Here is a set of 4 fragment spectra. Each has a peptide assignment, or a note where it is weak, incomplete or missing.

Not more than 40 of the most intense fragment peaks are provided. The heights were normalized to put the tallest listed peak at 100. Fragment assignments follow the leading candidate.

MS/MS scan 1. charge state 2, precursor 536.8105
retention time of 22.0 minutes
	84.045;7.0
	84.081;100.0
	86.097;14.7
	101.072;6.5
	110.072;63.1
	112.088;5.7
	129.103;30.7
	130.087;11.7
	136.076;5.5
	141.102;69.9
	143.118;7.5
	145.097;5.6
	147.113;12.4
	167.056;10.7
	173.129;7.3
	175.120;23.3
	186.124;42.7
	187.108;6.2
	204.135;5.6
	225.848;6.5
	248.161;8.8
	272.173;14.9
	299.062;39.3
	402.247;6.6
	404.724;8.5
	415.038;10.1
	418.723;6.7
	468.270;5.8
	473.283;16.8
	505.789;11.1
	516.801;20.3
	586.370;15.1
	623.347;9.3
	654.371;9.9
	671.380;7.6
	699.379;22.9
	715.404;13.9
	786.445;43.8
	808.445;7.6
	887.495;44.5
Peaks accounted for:
- 175.120: y1
- 402.247: y4
- 473.283: y5
- 586.370: y6
- 715.404: y7
- 786.445: y8
- 887.495: y9
- 671.380: b6
- 84.045: immonium E-H2O
- 86.097: immonium L/I
- 112.088: immonium R-NH3
Possible identities:
#1 K[Carbamidomethyl]TAELAGAVR | 0.70
#2 [Carbamidomethyl]-KTAELAGAVR | 0.15
Localization is not certain.

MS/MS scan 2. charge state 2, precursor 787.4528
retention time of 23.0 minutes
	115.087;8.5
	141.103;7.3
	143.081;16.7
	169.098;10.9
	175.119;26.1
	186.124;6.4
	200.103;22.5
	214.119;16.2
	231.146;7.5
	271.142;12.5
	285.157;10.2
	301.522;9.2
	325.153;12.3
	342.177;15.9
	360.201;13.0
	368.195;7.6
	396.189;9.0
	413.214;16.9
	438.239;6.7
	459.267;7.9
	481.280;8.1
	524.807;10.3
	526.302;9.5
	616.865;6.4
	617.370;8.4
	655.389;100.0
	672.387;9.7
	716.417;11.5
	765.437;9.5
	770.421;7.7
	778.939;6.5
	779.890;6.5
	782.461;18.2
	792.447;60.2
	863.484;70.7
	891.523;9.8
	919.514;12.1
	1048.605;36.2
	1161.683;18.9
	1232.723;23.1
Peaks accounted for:
- 175.119: y1
- 360.201: y3
- 459.267: y4
- 655.389: y6
- 792.447: y7
- 863.484: y8
- 1048.605: y9
- 524.807: y9++
- 1161.683: y10
- 1232.723: y11
- 616.865: y11++
- 716.417: y13++
- 143.081: b2
- 214.119: b3
- 342.177: b4
- 413.214: b5
- 526.302: b6
- 782.461: b8
- 919.514: b9
- 672.387: y12-NH3++
- 325.153: b4-NH3
- 396.189: b5-NH3
- 765.437: b8-NH3
- 115.087: a2
- 186.124: a3
- 891.523: a9
- 778.939: prec-NH3++
- 200.103: internal-AQ
- 271.142: internal-AAQ
- 285.157: internal-VNA
- 481.280: internal-PVVNA
- 617.370: y11++ isotope
Possible identities:
#1 AAAQALK[Carbamidomethyl]AHPVVNAR | 0.90
Share of listed intensity explained: 91%

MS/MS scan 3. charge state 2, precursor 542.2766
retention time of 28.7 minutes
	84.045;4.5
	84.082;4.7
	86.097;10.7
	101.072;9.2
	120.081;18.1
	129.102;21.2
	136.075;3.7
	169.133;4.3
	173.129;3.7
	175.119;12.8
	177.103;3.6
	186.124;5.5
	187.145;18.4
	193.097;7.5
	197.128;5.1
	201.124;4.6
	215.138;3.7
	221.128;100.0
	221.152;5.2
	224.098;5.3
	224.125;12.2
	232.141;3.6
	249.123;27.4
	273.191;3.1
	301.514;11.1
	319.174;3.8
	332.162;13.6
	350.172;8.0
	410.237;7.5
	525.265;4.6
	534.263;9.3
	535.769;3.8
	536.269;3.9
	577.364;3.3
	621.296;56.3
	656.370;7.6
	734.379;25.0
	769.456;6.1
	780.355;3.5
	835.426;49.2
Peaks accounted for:
- 175.119: y1
- 319.174: y3
- 534.263: y5
- 621.296: y6
- 734.379: y7
- 835.426: y8
- 249.123: b2
- 350.172: b3
- 332.162: b3-H2O
- 221.128: a2
- 173.129: internal-IS-CO
- 187.145: internal-TI-CO
- 197.128: internal-TI-H2O
- 201.124: internal-IS
- 215.138: internal-TI
- 86.097: immonium L/I
- 120.081: immonium F
Possible identities:
#1 TFTISNTGSR | 0.99
Share of listed intensity explained: 72%

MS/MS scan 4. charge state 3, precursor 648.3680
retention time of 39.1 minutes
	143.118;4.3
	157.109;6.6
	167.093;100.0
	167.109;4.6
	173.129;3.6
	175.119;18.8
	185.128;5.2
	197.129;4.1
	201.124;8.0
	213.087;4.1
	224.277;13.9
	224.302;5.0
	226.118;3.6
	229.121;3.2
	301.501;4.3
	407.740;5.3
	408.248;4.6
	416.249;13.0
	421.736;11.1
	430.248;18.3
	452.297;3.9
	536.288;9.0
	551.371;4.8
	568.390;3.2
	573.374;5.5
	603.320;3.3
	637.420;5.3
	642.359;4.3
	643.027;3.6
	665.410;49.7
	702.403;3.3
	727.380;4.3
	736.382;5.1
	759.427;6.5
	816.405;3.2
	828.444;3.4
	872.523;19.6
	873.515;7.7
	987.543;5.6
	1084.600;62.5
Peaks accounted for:
- 175.119: y1
- 573.374: y5
- 702.403: y6
- 759.427: y7
- 872.523: y8
- 987.543: y9
- 1084.600: y10
- 452.297: b4
- 551.371: b5
- 665.410: b6
- 430.248: b7++
- 536.288: b9++
- 736.382: b13++
- 828.444: b15++
- 157.109: y1-H2O
- 421.736: b7-NH3++
- 727.380: b13-H2O++
- 642.359: prec-H2O+++
- 185.128: internal-IA
- 197.129: internal-PV
- 213.087: internal-PD
Possible identities:
#1 RPVVVNH[Carbamidomethyl]PDLGETIAIR | 0.90
Share of listed intensity explained: 56%

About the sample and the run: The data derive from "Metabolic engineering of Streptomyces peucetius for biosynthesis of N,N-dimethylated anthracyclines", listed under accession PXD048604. Taxon: Streptomyces peucetius subsp. caesius. The industrial Streptomyces peucetius strain G001 was engineered with aclarubicin and rhodomycin pathway genes and a dnrS deletion to produce N,N-dimethylated anthracyclines. Label-free quantitative proteomics of the engineered strain MAG304, grown in E1 medium and harvested after 2, 3 or 4 days, was used to check whether the P450 DoxA is abundant enough. The digesting enzyme was trypsin. Which instrument and fragmentation? Q Exactive HF and HCD.